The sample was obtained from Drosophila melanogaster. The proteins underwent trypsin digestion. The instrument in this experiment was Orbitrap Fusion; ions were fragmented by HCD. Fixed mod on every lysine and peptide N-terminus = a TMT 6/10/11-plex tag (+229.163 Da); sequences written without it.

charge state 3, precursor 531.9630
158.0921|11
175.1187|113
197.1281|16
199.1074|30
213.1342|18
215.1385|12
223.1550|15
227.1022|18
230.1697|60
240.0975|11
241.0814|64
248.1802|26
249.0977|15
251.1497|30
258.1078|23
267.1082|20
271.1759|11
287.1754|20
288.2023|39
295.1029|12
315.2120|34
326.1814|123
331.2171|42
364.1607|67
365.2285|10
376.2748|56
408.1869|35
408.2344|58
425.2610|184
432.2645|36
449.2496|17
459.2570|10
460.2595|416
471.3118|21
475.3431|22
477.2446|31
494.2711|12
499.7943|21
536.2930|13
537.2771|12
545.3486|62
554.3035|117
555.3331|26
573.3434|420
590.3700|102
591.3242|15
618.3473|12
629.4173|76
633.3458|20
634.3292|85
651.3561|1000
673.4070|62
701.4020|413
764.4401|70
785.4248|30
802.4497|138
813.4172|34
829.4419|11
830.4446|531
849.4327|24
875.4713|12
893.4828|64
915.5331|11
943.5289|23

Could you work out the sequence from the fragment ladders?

The precursor sits at m/z 531.9630 with charge 3+, so the neutral mass is 1592.867 Da.

y ladder, starting at 19.018 for water plus a proton, read from the C-terminus:
y1 175.1187: +156.1009 = R
y2 288.2023: +113.0836 = L/I
y3 425.2610: +137.0587 = H
y4 554.3035: +129.0425 = E
y5 651.3561: +97.0526 = P
y6 764.4401: +113.0840 = L/I
y7 893.4828: +129.0427 = E
MH+ - last y ion: 700.39 = a gap of unknown composition

With a proton (1.007) as the starting point, the b ladder from the N-terminus reads:
b1 331.2171: +330.2098 = T with the terminal +229.16
b2 460.2595: +129.0424 = E
b3 573.3434: +113.0839 = L/I
b4 701.4020: +128.0586 = Q
b5 830.4446: +129.0426 = E
b6 943.5289: +113.0843 = L/I

Matched to TELQEIPEHLR, 1592.873 Da calc. Telling L from I takes more than these masses.

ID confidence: 0.99
Peaks accounted for: 175.1187 (y1+), 288.2023 (y2+), 425.2610 (y3+), 213.1342 (y3++), 554.3035 (y4+), 651.3561 (y5+), 326.1814 (y5++), 764.4401 (y6+), 893.4828 (y7+), 331.2171 (b1+), 460.2595 (b2+), 573.3434 (b3+), 701.4020 (b4+), 830.4446 (b5+), 943.5289 (b6+), 158.0921 (y1-NH3+), 271.1759 (y2-NH3+), 408.2344 (y3-NH3+), 536.2930 (y4-H2O+), 537.2771 (y4-NH3+), 633.3458 (y5-H2O+), 634.3292 (y5-NH3+), 875.4713 (y7-H2O+), 555.3331 (b3-H2O+), 813.4172 (b5-NH3+), 432.2645 (a2+), 545.3486 (a3+), 673.4070 (a4+), 802.4497 (a5+), 915.5331 (a6+), 199.1074 (int. PE-CO), 223.1550 (int. HL-CO), 227.1022 (int. PE), 240.0975 (int. QE-H2O), 249.0977 (int. EH-H2O), 251.1497 (int. HL), 258.1078 (int. QE), 267.1082 (int. EH), 364.1607 (int. PEH), 477.2446 (int. IPEH), 230.1697 (intact tag)